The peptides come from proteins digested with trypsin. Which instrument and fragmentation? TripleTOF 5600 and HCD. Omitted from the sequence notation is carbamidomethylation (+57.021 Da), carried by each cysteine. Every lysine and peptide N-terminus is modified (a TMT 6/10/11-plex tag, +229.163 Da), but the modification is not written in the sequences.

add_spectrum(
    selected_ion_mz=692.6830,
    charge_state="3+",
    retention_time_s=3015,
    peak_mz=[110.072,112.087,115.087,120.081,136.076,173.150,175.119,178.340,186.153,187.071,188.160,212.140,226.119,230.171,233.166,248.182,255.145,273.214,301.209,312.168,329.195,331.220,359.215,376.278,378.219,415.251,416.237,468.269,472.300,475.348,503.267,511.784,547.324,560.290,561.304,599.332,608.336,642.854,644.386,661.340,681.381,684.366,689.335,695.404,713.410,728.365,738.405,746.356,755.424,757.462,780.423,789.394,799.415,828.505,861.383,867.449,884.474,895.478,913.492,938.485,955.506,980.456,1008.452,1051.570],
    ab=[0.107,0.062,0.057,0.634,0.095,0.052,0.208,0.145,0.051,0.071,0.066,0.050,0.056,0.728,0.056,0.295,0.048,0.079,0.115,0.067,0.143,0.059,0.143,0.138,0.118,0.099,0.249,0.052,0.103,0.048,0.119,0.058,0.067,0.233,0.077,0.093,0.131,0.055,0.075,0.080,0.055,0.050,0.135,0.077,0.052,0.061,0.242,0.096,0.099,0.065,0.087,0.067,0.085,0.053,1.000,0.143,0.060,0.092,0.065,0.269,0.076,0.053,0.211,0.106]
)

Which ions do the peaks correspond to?
175.119 -> y1, 329.195 -> y3, 755.424 -> y8, 378.219 -> y8++, 884.474 -> y9, 955.506 -> y10, 608.336 -> y12++, 301.209 -> b1, 416.237 -> b2, 503.267 -> b3, 560.290 -> b4, 689.335 -> b5, 746.356 -> b6, 861.383 -> b7, 1008.452 -> b8, 255.145 -> y2-NH3, 312.168 -> y3-NH3, 468.269 -> y4-NH3, 681.381 -> y7-NH3, 738.405 -> y8-NH3, 867.449 -> y9-NH3, 938.485 -> y10-NH3, 1051.570 -> y11-NH3, 599.332 -> y12-H2O++, 273.214 -> a1, 661.340 -> a5, 980.456 -> a8, 187.071 -> internal GE, 112.087 -> imm(R-NH3), 120.081 -> imm(F), 230.171 -> whole tag

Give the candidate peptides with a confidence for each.
* ADSGEGDFLAEGGGVRGPR | 99%

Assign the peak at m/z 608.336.
m/z 608.336 corresponds to y12++, i.e. the last 12 residues (FLAEGGGVRGPR), charge 2+.

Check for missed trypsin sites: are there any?
1; cleavage was missed after R16.

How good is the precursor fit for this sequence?
Expected m/z 692.6818; deviation +1.8 ppm.

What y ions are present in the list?
y1, y3, y8, y9, y10 and y12.